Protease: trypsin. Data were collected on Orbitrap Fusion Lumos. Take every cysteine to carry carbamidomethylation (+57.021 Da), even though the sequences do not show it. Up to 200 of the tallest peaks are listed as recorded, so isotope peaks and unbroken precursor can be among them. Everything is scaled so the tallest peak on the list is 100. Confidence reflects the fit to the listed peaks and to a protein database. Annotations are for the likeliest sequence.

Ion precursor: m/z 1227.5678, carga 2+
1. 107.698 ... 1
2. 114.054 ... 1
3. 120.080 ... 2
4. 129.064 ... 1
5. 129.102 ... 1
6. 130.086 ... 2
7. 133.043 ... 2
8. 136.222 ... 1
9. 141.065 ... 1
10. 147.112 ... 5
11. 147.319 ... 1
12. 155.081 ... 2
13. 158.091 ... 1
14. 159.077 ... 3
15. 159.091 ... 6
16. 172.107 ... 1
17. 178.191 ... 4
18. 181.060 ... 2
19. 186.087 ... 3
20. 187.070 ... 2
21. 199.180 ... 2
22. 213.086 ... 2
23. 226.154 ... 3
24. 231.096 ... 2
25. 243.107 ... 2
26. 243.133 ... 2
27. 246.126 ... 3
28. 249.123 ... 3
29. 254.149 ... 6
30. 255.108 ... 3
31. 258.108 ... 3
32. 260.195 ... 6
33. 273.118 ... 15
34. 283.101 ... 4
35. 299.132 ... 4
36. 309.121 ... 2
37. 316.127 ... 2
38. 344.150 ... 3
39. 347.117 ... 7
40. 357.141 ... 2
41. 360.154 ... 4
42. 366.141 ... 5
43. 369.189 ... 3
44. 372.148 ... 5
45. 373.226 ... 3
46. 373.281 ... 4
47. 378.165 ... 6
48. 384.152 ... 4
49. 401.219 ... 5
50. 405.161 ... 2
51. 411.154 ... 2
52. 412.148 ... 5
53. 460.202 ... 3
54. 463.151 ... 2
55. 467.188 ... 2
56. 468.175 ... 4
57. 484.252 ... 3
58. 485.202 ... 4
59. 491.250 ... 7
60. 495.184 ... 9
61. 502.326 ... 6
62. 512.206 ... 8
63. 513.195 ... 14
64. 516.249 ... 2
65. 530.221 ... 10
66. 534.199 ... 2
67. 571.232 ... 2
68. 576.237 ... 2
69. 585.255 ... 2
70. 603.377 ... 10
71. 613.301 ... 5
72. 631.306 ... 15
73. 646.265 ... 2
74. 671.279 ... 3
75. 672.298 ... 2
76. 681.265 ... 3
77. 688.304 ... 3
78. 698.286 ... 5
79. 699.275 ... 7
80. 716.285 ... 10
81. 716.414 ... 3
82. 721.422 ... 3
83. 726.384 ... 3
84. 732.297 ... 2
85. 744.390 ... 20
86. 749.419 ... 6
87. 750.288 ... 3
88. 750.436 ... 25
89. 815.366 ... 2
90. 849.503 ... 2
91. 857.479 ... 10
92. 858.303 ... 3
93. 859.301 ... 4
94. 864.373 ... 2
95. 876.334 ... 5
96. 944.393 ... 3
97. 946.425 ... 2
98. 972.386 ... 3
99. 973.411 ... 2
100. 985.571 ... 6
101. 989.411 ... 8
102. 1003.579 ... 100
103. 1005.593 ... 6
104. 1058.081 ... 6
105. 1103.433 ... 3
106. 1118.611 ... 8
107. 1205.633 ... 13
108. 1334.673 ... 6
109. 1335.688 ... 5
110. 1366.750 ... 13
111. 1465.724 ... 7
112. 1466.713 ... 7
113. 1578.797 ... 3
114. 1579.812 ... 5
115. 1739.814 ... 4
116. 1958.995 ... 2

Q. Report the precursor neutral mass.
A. Result 2453.121 Da; calc: (m/z − 1.00728) × 2.

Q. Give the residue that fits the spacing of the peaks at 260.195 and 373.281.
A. Between the peaks lies a gap of 113.086, matching leucine or isoleucine (L/I), for which the residue mass is 113.084.

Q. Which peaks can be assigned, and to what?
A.
147.112,y1
260.195,y2
373.281,y3
502.326,y4
603.377,y5
750.436,y6
849.503,y7
1003.579,y9
1118.611,y10
1205.633,y11
1334.673,y12
1465.724,y13
1578.797,y14
159.077,b2
273.118,b3
344.150,b4
530.221,b6
716.285,b7
876.334,b8
989.411,b9
129.102,y1-H2O
130.086,y1-NH3
985.571,y9-H2O
141.065,b2-H2O
255.108,b3-H2O
384.152,b5-NH3
512.206,b6-H2O
513.195,b6-NH3
698.286,b7-H2O
699.275,b7-NH3
858.303,b8-H2O
859.301,b8-NH3
972.386,b9-NH3
1103.433,b10-NH3
688.304,a7
129.064,internal AG
155.081,internal PG
158.091,internal NA-CO
186.087,internal NA
187.070,internal GE
213.086,internal DP
231.096,internal TE
243.107,internal GNA
243.133,internal EL
249.123,internal FT
254.149,internal PGV
258.108,internal AGE
316.127,internal EW
347.117,internal WC
357.141,internal SDPG
360.154,internal FTE-H2O
372.148,internal NAGE
378.165,internal FTE
401.219,internal PGVF
405.161,internal CLM
460.202,internal WCL
463.151,internal MESD
491.250,internal FTEL
631.306,internal PGVFTE
120.080,Imm-F
133.043,Imm-C(cam)
159.091,Imm-W
1579.812,y14 isotope

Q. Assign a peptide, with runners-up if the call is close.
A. TGNAGEWCLMESDPGVFTELIK (secure)

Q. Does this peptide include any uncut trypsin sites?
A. It has none.

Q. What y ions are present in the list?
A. y1, y2, y3, y4, y5, y6, y7, y9, y10, y11, y12, y13 and y14.

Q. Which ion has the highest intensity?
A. m/z: 1003.579 | Ion: y9 | Description: the last 9 residues (PGVFTELIK), charge 1+